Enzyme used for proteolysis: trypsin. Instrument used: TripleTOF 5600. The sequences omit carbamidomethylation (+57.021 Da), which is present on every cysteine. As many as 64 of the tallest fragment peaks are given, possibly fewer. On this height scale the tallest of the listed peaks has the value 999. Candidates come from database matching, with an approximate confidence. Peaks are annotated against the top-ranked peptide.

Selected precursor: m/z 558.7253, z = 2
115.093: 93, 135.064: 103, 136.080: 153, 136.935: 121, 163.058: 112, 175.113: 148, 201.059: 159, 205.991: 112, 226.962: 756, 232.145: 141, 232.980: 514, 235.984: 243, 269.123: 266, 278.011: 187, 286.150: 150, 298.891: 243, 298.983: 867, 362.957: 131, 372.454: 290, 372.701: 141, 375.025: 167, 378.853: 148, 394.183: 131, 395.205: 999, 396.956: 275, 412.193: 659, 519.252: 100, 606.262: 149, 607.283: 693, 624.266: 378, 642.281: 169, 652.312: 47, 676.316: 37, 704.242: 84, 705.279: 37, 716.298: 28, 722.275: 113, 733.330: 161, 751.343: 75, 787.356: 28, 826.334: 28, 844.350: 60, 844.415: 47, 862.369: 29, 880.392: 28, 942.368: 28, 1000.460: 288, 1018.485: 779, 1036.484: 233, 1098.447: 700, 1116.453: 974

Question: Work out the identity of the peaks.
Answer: 232.145 (y2 +GR), 395.205 (y3 +Y), 607.283 (y5 +PD), 286.150 (b2 +ER), 676.316 (y6-H3PO4), 733.330 (y7-H3PO4), 269.123 (b2-NH3), 412.193 (b4-H3PO4), 624.266 (b6-H3PO4), 704.242 (b6-H2O), 844.350 (b8-H3PO4), 1116.453 (parent)

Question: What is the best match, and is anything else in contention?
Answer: ERGS(ph)PDYGR (prob. 99%)

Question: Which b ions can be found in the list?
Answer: b2.